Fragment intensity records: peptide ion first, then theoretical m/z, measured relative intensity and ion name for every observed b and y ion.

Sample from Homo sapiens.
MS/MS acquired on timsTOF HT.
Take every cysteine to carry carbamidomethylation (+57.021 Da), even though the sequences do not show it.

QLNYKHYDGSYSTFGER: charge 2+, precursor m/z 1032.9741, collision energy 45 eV
647.351 57.4 b5
696.331 100.0 y6
859.394 63.9 y7
1003.448 100.0 y9
1118.475 72.1 y10
1281.538 85.3 y11
1418.597 50.8 y12
1456.649 47.5 b12

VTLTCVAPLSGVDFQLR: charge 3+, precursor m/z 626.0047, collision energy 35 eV
288.203 13.3 y2
415.255 8.7 b4
416.262 24.8 y3
563.330 49.2 y4
566.311 19.6 y10(2+)
575.286 19.8 b5
601.830 14.9 y11(2+)
674.354 9.3 b6
678.357 40.5 y5
745.391 21.6 b7
777.425 19.8 y6
834.447 36.3 y7
838.445 9.7 y15(2+)
842.444 13.5 b8
921.479 100.0 y8
1034.563 7.5 y9
1131.616 10.5 y10
1202.653 15.9 y11
1301.721 6.5 y12

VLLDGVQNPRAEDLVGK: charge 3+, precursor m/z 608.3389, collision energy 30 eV
213.160 21.0 b2
303.203 22.3 y3
416.287 23.9 y4
441.271 10.3 b4
492.777 32.6 y9(2+)
549.799 31.0 y10(2+)
613.828 19.7 y11(2+)
691.873 15.5 y13(2+)
749.386 59.4 y14(2+)
805.928 100.0 y15(2+)
862.471 27.1 y16(2+)
887.495 9.7 y8
984.547 20.0 y9
1098.590 12.6 y10
1407.723 10.3 b13

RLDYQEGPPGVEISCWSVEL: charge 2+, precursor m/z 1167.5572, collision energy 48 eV
261.145 15.9 y2
270.192 40.6 b2
360.213 21.3 y3
385.219 69.6 b3
447.245 14.5 y4
548.283 15.9 b4
633.324 44.4 y5
676.341 87.0 b5
793.355 33.3 y6
805.384 100.0 b6
862.405 78.8 b7
880.387 26.1 y7
959.458 43.5 b8
993.471 33.3 y8
1056.511 20.8 b9
1113.532 31.4 b10
1122.514 11.6 y9
1212.601 23.2 b11
1221.582 18.8 y10
1341.643 26.6 b12
1375.656 15.5 y12
1454.727 17.9 b13
1472.709 17.9 y13
1529.730 15.5 y14
1541.759 25.1 b14
1658.773 20.3 y15

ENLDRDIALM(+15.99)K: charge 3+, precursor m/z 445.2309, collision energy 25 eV
294.148 36.1 y2
407.232 44.2 y3
431.744 57.1 y7(2+)
478.269 34.7 y4
489.258 100.0 y8(2+)
545.800 40.1 y9(2+)
743.332 40.8 b6
856.416 19.0 b7

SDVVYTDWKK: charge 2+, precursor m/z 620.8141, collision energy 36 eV
203.066 3.8 b2
275.208 6.2 y2
302.135 38.6 b3
401.203 7.3 b4
461.287 29.6 y3
564.266 3.3 b5
576.314 15.1 y4
665.314 3.5 b6
677.362 44.9 y5
780.341 1.2 b7
840.425 100.0 y6
939.493 42.0 y7
966.420 1.0 b8
1038.562 10.8 y8
1094.515 1.1 b9
1153.589 1.2 y9

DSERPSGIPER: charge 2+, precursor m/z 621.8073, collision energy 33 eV
401.214 61.0 y3
488.210 53.7 b4
571.320 81.1 y5
658.352 69.5 y6
672.295 53.7 b6
729.316 84.2 b7
755.405 100.0 y7
842.400 98.9 b8
1068.496 80.0 b10

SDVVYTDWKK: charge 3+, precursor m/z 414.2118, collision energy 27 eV
275.208 21.9 y2
302.135 22.8 b3
420.716 27.2 y6(2+)
461.287 37.0 y3
576.314 25.6 y4
677.362 69.9 y5
840.425 100.0 y6
939.493 23.2 y7

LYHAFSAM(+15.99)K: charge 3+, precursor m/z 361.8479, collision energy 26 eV
294.148 65.5 y2
360.179 29.2 b6(2+)
365.185 93.8 y3
404.195 54.9 y7(2+)
414.214 80.5 b3
452.217 62.8 y4
469.215 90.3 b8(2+)
485.251 44.2 b4
599.286 77.9 y5
632.319 27.4 b5
670.323 100.0 y6

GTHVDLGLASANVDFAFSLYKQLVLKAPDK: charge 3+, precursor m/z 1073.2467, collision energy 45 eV
296.135 84.0 b3
359.193 100.0 y3
395.204 73.3 b4
430.230 64.0 y4
510.231 60.0 b5
568.788 56.0 b12(2+)
623.315 88.0 b6
680.336 56.0 b7
793.420 64.0 b8
934.538 53.3 y16(2+)
951.489 70.7 b10
1134.125 54.7 y20(2+)
1177.641 89.4 y21(2+)
1213.160 80.0 y22(2+)
1269.702 54.7 y23(2+)
1298.213 61.3 y24(2+)
1350.665 96.0 b14
1412.268 37.3 y26(2+)

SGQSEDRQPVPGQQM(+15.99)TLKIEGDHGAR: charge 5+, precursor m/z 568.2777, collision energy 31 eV
273.119 88.1 b3
303.178 100.0 y3
360.151 84.4 b4
440.236 92.7 y4
444.694 64.2 b8(2+)
491.757 86.2 y9(2+)
598.823 42.2 y11(2+)
604.221 77.1 b6
612.285 53.2 y6
672.340 62.4 y12(2+)
736.370 79.8 y13(2+)
741.327 70.7 y7
854.411 42.2 y8
877.436 74.3 y16(2+)
888.381 45.9 b8
982.506 42.2 y9
1084.502 35.8 b10
1095.591 28.4 y10

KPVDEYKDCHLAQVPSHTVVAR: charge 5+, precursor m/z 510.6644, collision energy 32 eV
325.223 100.0 b3
341.703 88.0 y6(2+)
345.224 52.0 y3
440.250 45.0 b4
444.293 58.0 y4
483.280 58.0 y9(2+)
545.341 40.0 y5
569.293 74.0 b5
636.788 77.0 b10(2+)
682.399 29.0 y6
693.330 72.0 b11(2+)
728.848 91.0 b12(2+)
732.356 60.0 b6
769.432 62.0 y7
792.877 87.0 b13(2+)
866.484 64.0 y8
965.553 39.0 y9

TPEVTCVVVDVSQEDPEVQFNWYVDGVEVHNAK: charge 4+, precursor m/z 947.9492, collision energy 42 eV
199.108 74.3 b2
328.150 38.1 b3
332.193 91.4 y3
427.219 64.7 b4
469.252 85.7 y4
528.266 41.9 b5
688.297 36.2 b6
697.363 100.0 y6
787.365 68.6 b7
796.431 36.2 y7
839.405 57.1 y14(2+)
853.453 46.7 y8
886.434 39.0 b8
903.434 39.0 y15(2+)
952.968 49.5 y16(2+)
968.480 35.2 y9
985.502 66.7 b9
1066.016 57.1 y18(2+)
1067.548 27.6 y10
1100.529 43.8 b10
1123.529 51.4 y19(2+)
1188.051 53.3 y20(2+)
1199.598 36.2 b11
1252.080 29.5 y21(2+)
1295.596 71.4 y22(2+)
1402.644 70.5 y24(2+)
1416.691 74.3 y12
1677.802 32.4 y14

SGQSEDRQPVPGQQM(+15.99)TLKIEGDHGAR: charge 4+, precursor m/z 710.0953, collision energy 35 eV
360.151 90.4 b4
440.236 80.8 y4
493.220 66.4 b9(2+)
604.221 100.0 b6
612.285 58.6 y6
741.327 80.8 y7
828.910 62.5 y15(2+)
877.436 65.4 y16(2+)
888.381 80.8 b8
928.434 35.6 b17(2+)
1084.502 84.6 b10
1199.569 40.4 b22(2+)